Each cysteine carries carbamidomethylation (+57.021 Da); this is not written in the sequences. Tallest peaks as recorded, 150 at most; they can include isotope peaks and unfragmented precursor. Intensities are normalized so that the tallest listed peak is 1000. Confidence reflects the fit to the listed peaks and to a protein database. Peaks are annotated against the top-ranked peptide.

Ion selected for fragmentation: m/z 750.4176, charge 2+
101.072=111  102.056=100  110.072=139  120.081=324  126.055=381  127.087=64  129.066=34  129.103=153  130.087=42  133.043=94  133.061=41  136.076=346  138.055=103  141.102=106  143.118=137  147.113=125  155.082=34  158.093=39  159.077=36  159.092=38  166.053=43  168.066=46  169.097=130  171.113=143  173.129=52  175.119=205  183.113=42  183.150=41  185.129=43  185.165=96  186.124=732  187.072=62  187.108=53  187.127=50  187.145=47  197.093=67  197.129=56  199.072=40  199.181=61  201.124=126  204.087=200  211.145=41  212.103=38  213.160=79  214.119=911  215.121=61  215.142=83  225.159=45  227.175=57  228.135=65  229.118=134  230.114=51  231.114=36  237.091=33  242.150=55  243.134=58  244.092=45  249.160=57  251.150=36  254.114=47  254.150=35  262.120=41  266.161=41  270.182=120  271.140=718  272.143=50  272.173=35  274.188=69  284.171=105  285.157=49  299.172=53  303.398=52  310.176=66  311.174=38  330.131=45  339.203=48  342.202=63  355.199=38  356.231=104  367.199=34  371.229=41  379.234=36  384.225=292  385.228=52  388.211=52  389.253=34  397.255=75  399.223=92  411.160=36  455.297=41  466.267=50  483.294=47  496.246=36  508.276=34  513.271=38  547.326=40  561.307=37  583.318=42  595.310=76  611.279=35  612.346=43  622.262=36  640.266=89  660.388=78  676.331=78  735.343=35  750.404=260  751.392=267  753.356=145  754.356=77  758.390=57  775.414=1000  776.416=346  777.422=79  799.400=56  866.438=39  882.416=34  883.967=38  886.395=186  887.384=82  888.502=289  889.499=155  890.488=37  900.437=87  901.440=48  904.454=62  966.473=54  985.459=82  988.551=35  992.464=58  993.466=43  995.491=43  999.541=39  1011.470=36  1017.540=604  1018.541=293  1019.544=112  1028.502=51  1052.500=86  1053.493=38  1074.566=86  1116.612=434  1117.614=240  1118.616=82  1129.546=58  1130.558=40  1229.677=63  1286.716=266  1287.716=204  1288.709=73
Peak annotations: y1 (175.119) | y3 (389.253) | y5 (547.326) | y7 (775.414) | y7 2+ (388.211) | y10 (1116.612) | y12 (1286.716) | b2 (214.119) | b3 (271.140) | b4 (384.225) | y1-NH3 (158.093) | y7-NH3 (758.390) | b2-NH3 (197.093) | b3-NH3 (254.114) | b4-NH3 (367.199) | a2 (186.124) | a4 (356.231) | int VGL (270.182) | int IEV (342.202) | imm(E) (102.056) | a2 13C (187.127) | b2 13C (215.121) | b3 13C (272.143) | b4 13C (385.228) | y7 13C (776.416) | y7 13C2 (777.422) | y10 13C (1117.614) | y10 13C2 (1118.616) | y12 13C (1287.716) | y12 13C2 (1288.709)
Assignment: NVGLIEVPMGTTLR
Certainty: more likely than not, 75%
Lower-ranked matches: anything else [less likely, 25%]

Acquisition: Enzymatic digestion was performed using trypsin. The technique used to fragment the peptides was HCD.